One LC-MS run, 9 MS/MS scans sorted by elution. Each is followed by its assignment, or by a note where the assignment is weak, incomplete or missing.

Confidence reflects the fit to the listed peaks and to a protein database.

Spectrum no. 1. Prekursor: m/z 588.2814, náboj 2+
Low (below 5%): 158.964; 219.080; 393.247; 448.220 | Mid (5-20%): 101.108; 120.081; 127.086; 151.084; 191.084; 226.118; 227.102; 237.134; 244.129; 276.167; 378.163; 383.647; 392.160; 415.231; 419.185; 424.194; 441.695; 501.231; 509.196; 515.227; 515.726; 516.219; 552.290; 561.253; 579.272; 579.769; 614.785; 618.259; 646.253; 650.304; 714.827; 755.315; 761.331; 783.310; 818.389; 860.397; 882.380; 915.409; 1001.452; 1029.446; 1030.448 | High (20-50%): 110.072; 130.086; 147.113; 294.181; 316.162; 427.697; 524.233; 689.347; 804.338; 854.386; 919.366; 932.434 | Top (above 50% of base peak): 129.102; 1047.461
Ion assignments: 101.108 a1; 110.072 Imm-H; 120.081 Imm-F; 129.102 y1-H2O; 130.086 y1-NH3; 147.113 y1; 226.118 b2-H2O; 227.102 b2-NH3; 237.134 int HV; 244.129 b2; 294.181 y2; 383.647 b6-NH3^2; 392.160 b6^2; 393.247 y3; 441.695 b7^2; 509.196 b4; 515.227 b8^2; 515.726 b8^2 isotope; 524.233 y8^2; 579.272 p-H2O^2; 579.769 p-NH3^2; 618.259 a5; 646.253 b5; 755.315 a6; 783.310 b6; 818.389 y6; 854.386 a7; 882.380 b7; 915.409 y7-NH3; 932.434 y7; 1001.452 a8; 1029.446 b8; 1030.448 b8 isotope; 1047.461 y8
Peptide: KDNEHHVFK, carrying a sodium ion in place of a proton (+21.982 Da) at an undetermined site 90%

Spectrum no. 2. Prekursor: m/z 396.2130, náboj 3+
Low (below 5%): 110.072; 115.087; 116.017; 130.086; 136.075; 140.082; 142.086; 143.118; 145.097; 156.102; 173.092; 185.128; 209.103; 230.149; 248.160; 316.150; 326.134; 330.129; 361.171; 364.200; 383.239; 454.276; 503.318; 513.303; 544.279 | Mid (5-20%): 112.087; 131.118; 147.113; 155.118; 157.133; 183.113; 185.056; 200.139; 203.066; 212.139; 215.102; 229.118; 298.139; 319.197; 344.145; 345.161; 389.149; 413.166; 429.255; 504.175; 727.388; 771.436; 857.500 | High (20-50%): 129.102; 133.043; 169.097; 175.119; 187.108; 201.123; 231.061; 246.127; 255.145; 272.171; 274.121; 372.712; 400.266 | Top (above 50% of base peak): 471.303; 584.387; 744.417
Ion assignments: 112.087 Imm-R-NH3; 133.043 Imm-C(cam); 157.133 int IA-CO; 175.119 y1; 185.128 int IA; 187.108 a2; 200.139 int AK; 201.123 int DI-CO; 203.066 int DD-CO; 215.102 b2; 229.118 int DI; 231.061 int DD; 246.127 int IC[Carbamidomethyl]-CO; 255.145 y2-NH3; 272.171 y2; 274.121 int IC[Carbamidomethyl]; 330.129 b3; 344.145 int DDI; 345.161 int C[Carbamidomethyl]IA; 364.200 y6-NH3^2; 372.712 y6^2; 383.239 y3-NH3; 389.149 int DIC[Carbamidomethyl]; 400.266 y3; 429.255 y7^2; 454.276 y4-NH3; 471.303 y4; 504.175 int DDIC[Carbamidomethyl]; 544.279 y9^2; 584.387 y5; 727.388 y6-NH3; 744.417 y6; 857.500 y7
Peptide: VDDIC[Carbamidomethyl]IAKPR 99%
Molecular formula: C50H87N15O16S
Intensity explained: 77%
Organism: Mus musculus
Specificity: one end was not made by the enzyme

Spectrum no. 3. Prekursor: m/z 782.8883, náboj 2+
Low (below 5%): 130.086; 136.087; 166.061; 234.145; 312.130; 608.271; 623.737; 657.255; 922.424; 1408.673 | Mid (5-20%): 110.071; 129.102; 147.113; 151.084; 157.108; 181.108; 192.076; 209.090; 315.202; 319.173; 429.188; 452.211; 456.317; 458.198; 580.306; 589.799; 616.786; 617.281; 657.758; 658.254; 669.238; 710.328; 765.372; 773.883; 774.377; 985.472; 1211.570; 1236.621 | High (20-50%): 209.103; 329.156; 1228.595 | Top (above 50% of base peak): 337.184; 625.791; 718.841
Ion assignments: 129.102 y1-H2O; 130.086 y1-NH3; 147.113 y1; 312.130 b3-NH3; 315.202 y3; 329.156 b3; 452.211 y4; 458.198 b4; 580.306 y5; 616.786 b10-H2O^2; 617.281 b10-NH3^2; 625.791 b10^2; 773.883 p-H2O^2; 774.377 p-NH3^2; 985.472 b8; 1236.621 y10; 1408.673 y12
Peptide: RGDEVWIEKDPAK plus a sodium ion in place of a proton (+21.982 Da), site not determined 90%
Organism: Mus musculus

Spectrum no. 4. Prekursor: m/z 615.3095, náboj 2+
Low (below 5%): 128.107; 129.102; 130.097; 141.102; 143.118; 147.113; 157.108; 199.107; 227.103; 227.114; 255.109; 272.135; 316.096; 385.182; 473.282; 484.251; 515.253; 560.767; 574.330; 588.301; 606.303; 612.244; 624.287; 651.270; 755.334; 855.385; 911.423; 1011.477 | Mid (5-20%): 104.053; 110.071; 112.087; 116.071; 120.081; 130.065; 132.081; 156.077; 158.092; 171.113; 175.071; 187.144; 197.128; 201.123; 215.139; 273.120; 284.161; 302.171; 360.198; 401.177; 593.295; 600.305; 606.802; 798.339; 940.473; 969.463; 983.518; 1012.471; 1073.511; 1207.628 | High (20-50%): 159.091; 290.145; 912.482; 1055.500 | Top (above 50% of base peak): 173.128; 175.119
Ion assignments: 112.087 Imm-R-NH3; 120.081 Imm-F; 157.108 y1-H2O; 158.092 y1-NH3; 173.128 a2; 175.119 y1; 187.144 int IT-CO; 197.128 int IT-H2O; 201.123 b2; 215.139 int IT; 272.135 y2-H2O; 273.120 y2-NH3; 284.161 b3-H2O; 290.145 y2; 302.171 b3; 515.253 y8^2; 606.303 p-H2O^2; 606.802 p-NH3^2; 651.270 y5-NH3; 798.339 y6-NH3; 911.423 y7-NH3; 912.482 a8; 940.473 b8; 1011.477 y8-H2O; 1012.471 y8-NH3; 1055.500 b9
Peptide: SITLFVQEDR plus a sodium ion in place of a proton (+21.982 Da), site not determined 30%

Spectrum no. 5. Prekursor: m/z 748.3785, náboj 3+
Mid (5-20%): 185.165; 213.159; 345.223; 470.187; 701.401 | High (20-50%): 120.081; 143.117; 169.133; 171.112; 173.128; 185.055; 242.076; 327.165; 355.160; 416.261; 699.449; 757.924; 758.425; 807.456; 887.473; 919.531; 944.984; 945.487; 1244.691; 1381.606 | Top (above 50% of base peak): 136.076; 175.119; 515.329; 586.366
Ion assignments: 136.076 Imm-Y; 143.117 int GL-CO; 171.112 int GL; 175.119 y1; 185.055 b2; 242.076 b3; 327.165 a4; 345.223 y3; 355.160 b4; 416.261 y4; 470.187 b5; 515.329 y5; 586.366 y6; 699.449 y7; 757.924 y14^2; 758.425 y14^2 isotope; 807.456 y15^2; 887.473 y16^2; 919.531 y9; 944.984 y17^2; 945.487 y17^2 isotope; 1244.691 y12; 1381.606 b13
Peptide: SN[Ammonia-loss]GLDC[Carbamidomethyl]VNRPVEGYLAVAAVR 75%

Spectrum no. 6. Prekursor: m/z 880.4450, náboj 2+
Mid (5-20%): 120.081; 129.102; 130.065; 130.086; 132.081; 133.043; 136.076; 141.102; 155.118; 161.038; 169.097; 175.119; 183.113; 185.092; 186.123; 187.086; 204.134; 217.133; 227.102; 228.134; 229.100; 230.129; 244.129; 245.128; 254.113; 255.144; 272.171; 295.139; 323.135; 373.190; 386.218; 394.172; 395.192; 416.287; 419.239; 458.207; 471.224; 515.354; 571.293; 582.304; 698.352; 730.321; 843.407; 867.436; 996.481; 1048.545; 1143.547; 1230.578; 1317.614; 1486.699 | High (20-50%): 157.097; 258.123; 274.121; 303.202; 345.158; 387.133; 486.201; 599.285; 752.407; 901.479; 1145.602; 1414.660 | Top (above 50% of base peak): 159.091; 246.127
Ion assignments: none made
Peptide: no peptide assigned

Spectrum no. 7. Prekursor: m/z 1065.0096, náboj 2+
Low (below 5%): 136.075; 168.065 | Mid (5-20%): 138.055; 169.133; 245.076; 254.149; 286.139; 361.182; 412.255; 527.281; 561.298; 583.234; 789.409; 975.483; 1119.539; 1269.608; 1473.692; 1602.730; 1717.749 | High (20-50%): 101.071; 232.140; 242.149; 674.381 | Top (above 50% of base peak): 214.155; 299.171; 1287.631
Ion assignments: 101.071 a1; 214.155 a2; 232.140 y2; 242.149 b2; 245.076 int DE; 286.139 int GLD; 299.171 b3; 361.182 y3; 412.255 b4; 527.281 b5; 561.298 y5; 674.381 y6; 789.409 y7; 975.483 y8; 1119.539 y10; 1269.608 y12-H2O; 1287.631 y12; 1473.692 y14; 1602.730 y15; 1717.749 y16
Peptide: [Carbamidomethyl]-ALGLDEGEPAGSWDLTVEGR 75%

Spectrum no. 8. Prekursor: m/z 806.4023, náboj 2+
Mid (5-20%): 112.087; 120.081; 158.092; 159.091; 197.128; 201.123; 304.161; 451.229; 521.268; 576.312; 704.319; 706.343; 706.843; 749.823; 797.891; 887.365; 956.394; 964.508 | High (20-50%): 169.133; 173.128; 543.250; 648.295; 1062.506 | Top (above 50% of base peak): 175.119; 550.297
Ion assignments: 112.087 Imm-R-NH3; 120.081 Imm-F; 158.092 y1-NH3; 169.133 int PV-CO; 173.128 a2; 175.119 y1; 197.128 int PV; 201.123 b2; 304.161 y2; 451.229 y3; 550.297 y4; 648.295 b6; 706.343 y12^2; 706.843 y12^2 isotope; 797.891 p-NH3^2; 964.508 y8; 1062.506 b10
Peptide: SLPVNDSVLDVFER plus a sodium ion in place of a proton (+21.982 Da), site not determined 40%

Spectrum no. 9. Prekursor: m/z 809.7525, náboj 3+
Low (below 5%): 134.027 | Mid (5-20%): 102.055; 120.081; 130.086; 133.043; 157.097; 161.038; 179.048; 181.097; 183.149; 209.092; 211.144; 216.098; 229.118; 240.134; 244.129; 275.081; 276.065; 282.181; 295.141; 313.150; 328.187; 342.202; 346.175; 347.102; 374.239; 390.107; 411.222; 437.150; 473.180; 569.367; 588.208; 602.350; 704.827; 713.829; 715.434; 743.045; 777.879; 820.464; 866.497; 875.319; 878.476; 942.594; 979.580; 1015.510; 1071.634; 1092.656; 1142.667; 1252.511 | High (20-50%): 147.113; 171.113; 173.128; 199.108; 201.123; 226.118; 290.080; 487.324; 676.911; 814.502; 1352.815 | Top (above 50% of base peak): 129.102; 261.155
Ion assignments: 102.055 Imm-E; 129.102 y1-H2O; 130.086 y1-NH3; 133.043 Imm-C(cam); 147.113 y1; 173.128 a2; 201.123 b2; 244.129 y2-NH3; 261.155 y2; 282.181 int PLA; 295.141 int PTN-H2O; 313.150 int PTN; 328.187 int VLD; 342.202 int LDL; 347.102 int C[Carbamidomethyl]DA; 374.239 y3; 390.107 int NC[Carbamidomethyl]D; 411.222 int EPLA; 473.180 int PTNC[Carbamidomethyl]; 487.324 y4; 588.208 int PTNC[Carbamidomethyl]D; 602.350 y5; 676.911 y12^2; 715.434 y6; 743.045 y20^3; 814.502 y7; 820.464 y15^2; 942.594 y8; 1071.634 y9; 1142.667 y10; 1352.815 y12
Peptide: LSPTNC[Carbamidomethyl]DASEPLAEKVLDLINK 99%
Molecular formula: C104H175N27O37S
Intensity explained: 62%
Organism: Mus musculus
Specificity: one end was not made by the enzyme

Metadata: Sample species: Mus musculus. The study used heparin affinity proteomics to identify heparin-binding proteins in pancreas and plasma of normal mice and mice with caerulein-induced acute pancreatitis. This dataset covers the heparin-bound fraction of plasma from normal mice and mice with acute pancreatitis. Sample conditions: strain: CD1; material: plasma; extract: heparin-bound fraction; health: normal pancreas. Peptides were produced with trypsin as the protease. Instrument of acquisition: Q Exactive.